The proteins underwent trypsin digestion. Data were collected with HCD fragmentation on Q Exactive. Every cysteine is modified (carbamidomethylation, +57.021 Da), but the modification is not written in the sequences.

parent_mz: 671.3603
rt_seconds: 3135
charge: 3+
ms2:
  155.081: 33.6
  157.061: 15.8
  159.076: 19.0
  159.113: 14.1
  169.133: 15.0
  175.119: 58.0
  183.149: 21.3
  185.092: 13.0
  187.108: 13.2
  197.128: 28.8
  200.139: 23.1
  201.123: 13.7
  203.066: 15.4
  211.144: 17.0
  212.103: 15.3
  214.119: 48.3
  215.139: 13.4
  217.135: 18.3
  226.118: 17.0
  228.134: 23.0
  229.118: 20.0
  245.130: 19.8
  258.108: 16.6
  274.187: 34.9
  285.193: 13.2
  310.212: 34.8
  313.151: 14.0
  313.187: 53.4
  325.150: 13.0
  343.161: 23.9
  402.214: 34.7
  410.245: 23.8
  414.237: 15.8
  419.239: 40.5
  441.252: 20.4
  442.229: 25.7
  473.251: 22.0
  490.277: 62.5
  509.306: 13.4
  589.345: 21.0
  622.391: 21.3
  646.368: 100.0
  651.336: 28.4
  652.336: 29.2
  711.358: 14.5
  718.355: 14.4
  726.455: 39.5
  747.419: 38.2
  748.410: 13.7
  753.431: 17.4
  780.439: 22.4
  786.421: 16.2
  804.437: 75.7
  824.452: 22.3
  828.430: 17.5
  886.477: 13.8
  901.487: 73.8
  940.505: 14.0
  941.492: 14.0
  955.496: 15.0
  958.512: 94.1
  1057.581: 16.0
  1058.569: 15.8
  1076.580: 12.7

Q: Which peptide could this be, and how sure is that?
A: SDPSKPVIMVGPGTGVAPFR
Confidence in the match: confident
Other candidates: none close

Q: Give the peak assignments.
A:
* 155.081 = int. GP
* 159.076 = int. GT
* 169.133 = int. PV-28
* 175.119 = y1
* 185.092 = int. PS
* 197.128 = int. PV
* 203.066 = b2
* 212.103 = int. GPG
* 217.135 = int. IM-28
* 228.134 = int. GVA
* 245.130 = int. IM
* 310.212 = int. PVI
* 313.151 = int. GPGT
* 313.187 = int. PSK
* 402.214 = y3-17
* 419.239 = y3
* 441.252 = int. PVIM
* 473.251 = y4-17
* 490.277 = y4
* 509.306 = int. PSKPV
* 589.345 = y5
* 622.391 = int. PSKPVI
* 646.368 = y6
* 747.419 = y7
* 786.421 = y8-18
* 804.437 = y8
* 824.452 = b8
* 901.487 = y9
* 940.505 = y10-18
* 941.492 = y10-17
* 955.496 = b9
* 958.512 = y10
* 1057.581 = y11

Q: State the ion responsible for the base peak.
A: mz=646.368; ion=y6; description=the last 6 residues (GVAPFR), charge 1+

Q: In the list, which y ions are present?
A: y1, y3, y4, y5, y6, y7, y8, y9, y10 and y11.

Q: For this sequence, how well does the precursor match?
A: The calculated value is m/z 671.3593, and the resulting error is +1.5 ppm.